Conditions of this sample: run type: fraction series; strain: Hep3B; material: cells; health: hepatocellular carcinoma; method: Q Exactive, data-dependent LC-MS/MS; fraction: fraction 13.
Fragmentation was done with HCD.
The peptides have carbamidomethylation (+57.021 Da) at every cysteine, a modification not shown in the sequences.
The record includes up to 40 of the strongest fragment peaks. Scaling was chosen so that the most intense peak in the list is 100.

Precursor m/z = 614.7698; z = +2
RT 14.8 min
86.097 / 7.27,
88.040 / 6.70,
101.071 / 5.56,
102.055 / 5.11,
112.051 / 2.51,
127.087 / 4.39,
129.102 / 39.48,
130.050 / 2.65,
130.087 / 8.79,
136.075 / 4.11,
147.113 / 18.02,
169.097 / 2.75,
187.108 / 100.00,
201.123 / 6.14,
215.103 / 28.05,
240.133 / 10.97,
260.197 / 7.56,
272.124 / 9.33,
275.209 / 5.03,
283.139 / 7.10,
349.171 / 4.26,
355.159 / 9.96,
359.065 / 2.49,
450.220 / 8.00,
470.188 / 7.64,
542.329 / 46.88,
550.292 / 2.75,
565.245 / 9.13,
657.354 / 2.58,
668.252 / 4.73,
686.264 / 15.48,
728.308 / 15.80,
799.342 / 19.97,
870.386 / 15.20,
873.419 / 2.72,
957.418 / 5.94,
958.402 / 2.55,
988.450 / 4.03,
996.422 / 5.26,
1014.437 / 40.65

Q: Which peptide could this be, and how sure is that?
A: {"DVGSAAYDTSDK": "confident"}

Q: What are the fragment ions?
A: 88.04 [a1], 129.10 [y1-H2O], 130.09 [y1-NH3], 136.08 [imm Y], 147.11 [y1], 187.11 [a2], 215.10 [b2], 272.12 [b3], 349.17 [y3], 450.22 [y4], 565.25 [y5], 728.31 [y6], 799.34 [y7], 870.39 [y8], 957.42 [y9], 996.42 [y10-H2O], 1014.44 [y10]

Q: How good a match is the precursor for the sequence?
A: From the calculated m/z, 614.7700, an error of -0.4 ppm follows.

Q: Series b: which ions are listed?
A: b2 and b3.